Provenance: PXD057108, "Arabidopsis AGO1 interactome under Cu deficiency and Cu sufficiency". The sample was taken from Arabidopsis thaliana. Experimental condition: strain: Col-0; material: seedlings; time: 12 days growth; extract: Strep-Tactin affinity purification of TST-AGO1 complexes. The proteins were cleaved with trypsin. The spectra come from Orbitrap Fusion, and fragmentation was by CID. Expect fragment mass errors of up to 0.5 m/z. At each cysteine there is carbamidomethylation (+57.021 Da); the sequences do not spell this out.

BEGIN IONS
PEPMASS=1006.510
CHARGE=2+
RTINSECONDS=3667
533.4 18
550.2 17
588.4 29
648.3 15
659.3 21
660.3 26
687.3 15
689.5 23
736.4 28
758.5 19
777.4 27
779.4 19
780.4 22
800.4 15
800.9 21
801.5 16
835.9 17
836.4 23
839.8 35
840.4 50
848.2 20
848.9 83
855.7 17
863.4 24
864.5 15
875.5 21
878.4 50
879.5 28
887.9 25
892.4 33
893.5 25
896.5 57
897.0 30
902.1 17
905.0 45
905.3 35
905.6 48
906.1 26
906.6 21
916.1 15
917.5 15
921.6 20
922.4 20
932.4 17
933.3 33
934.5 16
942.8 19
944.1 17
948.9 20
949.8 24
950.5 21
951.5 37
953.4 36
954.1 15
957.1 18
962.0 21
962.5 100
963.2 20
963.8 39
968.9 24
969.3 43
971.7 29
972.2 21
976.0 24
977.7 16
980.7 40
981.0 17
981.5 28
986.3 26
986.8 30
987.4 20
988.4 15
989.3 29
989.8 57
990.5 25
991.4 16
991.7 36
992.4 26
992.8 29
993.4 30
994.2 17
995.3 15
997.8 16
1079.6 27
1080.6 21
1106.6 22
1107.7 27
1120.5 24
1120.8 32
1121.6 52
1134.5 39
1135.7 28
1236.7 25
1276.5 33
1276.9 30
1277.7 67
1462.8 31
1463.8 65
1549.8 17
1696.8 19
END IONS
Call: ILDAHWGLLTDEDTSGLR - 90%
Modifications: none; Theoretical neutral mass: 2011.0011 Da; Intensity explained: 11%; Bond coverage: 8 of 17; Precursor neutral mass: 2011.005 Da; Stretches of unproven order: I1-H5, G7-L8, T14-R18
Identified fragments: 892.4 -> y8+ | 1276.5 -> y12+ | 1120.8 -> b10+ | 1462.8 -> y13+ | 993.4 -> y9+ | 736.4 -> b6+ | 777.4 -> y7+ | 1106.6 -> y10+ | 533.4 -> y5+ | 994.2 -> y9+ M+1 | 550.2 -> b5+ | 997.8 -> p-H2O++ | 648.3 -> y6+